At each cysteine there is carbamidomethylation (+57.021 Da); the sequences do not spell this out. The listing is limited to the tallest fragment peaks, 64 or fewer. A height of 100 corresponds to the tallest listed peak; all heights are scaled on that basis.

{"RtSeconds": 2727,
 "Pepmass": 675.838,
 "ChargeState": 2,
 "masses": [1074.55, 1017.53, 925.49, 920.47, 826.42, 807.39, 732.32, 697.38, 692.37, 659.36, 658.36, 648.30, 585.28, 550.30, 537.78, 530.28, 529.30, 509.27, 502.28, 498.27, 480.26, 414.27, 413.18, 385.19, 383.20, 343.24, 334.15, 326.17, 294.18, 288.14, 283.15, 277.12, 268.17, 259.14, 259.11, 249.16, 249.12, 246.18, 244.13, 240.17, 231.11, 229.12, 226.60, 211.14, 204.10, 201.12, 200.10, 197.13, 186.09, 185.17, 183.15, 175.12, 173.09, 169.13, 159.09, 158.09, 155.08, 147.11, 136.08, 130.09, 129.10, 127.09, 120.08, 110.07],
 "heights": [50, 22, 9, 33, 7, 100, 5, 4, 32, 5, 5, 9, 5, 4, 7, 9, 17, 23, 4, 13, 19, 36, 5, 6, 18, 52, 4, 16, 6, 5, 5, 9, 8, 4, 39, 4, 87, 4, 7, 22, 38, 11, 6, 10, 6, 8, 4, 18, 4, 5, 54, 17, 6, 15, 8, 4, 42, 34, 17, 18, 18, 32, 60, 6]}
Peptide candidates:
* EFGPIDYDAPVK, 99%
Molecular formula: C63H91N13O20; Explained intensity: 75%; Bond coverage: 10 of 11
Fragment assignments: 147.11 = y1 | 246.18 = y2 | 343.24 = y3 | 414.27 = y4 | 529.30 = y5 | 692.37 = y6 | 807.39 = y7 | 920.47 = y8 | 1017.53 = y9 | 509.27 = y9++ | 1074.55 = y10 | 537.78 = y10++ | 277.12 = b2 | 129.10 = y1-H2O | 130.09 = y1-NH3 | 259.11 = b2-H2O | 413.18 = b4-H2O | 249.12 = a2 | 127.09 = GP-CO internal | 155.08 = GP internal | 169.13 = PV-CO internal | 183.15 = PI-CO internal | 197.13 = PV internal | 201.12 = ID-CO internal | 211.14 = PI internal | 229.12 = ID internal | 268.17 = GPI internal | 326.17 = PID internal | 120.08 = immonium F | 136.08 = immonium Y

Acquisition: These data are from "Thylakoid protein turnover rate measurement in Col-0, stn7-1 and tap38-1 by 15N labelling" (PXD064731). Origin (species): Arabidopsis thaliana. Experimental condition: strain: Col-0; genotype: wild type; treatment: 15N metabolic labelling. Protease used: trypsin. Measured on Orbitrap Exploris 240 (HCD).